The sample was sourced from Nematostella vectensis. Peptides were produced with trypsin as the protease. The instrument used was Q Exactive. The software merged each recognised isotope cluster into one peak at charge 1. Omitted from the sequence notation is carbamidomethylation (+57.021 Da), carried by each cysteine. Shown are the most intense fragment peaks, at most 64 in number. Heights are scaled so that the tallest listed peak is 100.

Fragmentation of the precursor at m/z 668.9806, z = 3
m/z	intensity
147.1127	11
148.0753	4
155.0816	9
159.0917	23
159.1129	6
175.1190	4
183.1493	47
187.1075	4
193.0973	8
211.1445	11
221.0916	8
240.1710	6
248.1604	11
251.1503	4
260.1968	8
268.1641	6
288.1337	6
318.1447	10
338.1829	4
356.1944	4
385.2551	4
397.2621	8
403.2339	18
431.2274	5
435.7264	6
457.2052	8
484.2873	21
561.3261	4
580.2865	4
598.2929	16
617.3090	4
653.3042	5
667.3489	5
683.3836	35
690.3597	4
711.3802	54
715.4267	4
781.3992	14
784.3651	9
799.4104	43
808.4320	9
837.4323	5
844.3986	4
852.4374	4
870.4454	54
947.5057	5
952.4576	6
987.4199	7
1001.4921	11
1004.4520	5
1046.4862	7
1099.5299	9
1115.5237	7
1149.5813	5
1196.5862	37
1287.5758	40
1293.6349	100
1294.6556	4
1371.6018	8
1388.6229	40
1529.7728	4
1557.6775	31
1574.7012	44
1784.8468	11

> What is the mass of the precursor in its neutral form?
The calculation (m/z − 1.00728) × 3 returns 2003.920 Da.

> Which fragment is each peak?
147.1127 (y1), 260.1968 (y2), 484.2873 (y4), 799.4104 (y6), 870.4454 (y7), 435.7264 (y7^2+), 1001.4921 (y8), 1115.5237 (y9), 1287.5758 (y11), 1388.6229 (y12), 1574.7012 (y13), 844.3986 (y14^2+), 1784.8468 (y15), 221.0916 (b2), 318.1447 (b3), 431.2274 (b4), 617.3090 (b5), 1004.4520 (b9), 781.3992 (y6-H2O), 852.4374 (y7-H2O), 1371.6018 (y12-NH3), 1557.6775 (y13-NH3), 987.4199 (b9-NH3), 193.0973 (a2), 403.2339 (a4), 155.0816 (internal GP), 183.1493 (internal PI-CO), 211.1445 (internal PI), 251.1503 (internal HL), 268.1641 (internal GPI), 288.1337 (internal WT), 338.1829 (internal SHL), 159.0917 (imm(W))

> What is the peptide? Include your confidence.
YGPIWTGDNMAEWSHLK
Confidence: 0.99